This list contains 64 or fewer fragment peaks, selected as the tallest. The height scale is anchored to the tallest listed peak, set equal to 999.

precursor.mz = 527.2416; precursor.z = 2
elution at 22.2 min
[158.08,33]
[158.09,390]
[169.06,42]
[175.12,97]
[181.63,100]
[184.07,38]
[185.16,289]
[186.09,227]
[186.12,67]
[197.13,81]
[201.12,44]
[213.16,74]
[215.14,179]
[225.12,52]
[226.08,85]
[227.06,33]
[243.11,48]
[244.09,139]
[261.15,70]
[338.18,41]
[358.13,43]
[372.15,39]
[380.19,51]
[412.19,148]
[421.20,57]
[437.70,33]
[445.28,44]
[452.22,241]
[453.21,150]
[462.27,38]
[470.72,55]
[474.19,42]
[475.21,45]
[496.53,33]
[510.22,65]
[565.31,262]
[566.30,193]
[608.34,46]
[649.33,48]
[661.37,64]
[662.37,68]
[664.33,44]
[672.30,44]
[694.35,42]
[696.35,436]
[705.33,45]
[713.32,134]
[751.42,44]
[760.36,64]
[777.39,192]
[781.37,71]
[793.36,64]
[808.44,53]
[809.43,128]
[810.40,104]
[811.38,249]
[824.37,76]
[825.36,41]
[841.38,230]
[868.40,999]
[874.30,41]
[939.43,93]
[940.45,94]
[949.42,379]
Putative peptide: NAGDMINRY
Estimated confidence: very strong, 99%
Chemical formula: C43H68N14O15S
Theoretical neutral mass: 1052.4709 Da
Precursor error: -2.2 ppm
Share of listed intensity explained: 41%
Backbone bonds with an ion: 7 of 8
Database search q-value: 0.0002
Source protein: ATP synthase subunit gamma, mitochondrial (ATP3, P38077)
Protein's organism: Saccharomyces cerevisiae
Precursor neutral mass: 1052.469 Da
Termini: one end was not made by the enzyme
Order not shown by the fragments: R8-Y9
Fragment ions:
158.09 a_2
169.06 b_2-NH3
186.09 b_2
226.08 b_3-NH3
243.11 b_3
244.09 int(AGD)
338.18 y_2
358.13 b_4
452.22 y_3
565.31 y_4
696.35 y_5
793.36 y_6-H2O
868.40 y_7
939.43 y_8

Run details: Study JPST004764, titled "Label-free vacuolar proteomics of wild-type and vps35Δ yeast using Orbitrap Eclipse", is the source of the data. Taxon: Saccharomyces cerevisiae. The study asks which proteins, especially retromer cargoes, accumulate in the vacuole when the retromer subunit Vps35 is missing. Vacuoles were isolated from wild-type and vps35 deletion budding yeast grown to stationary phase and compared by label-free proteomics. Experimental condition: strain: BY4741; material: isolated vacuoles; genotype: vps35 deletion; time: stationary phase. The protein sample was treated with trypsin for digestion. Fragment spectra were generated by HCD and measured on Orbitrap Eclipse.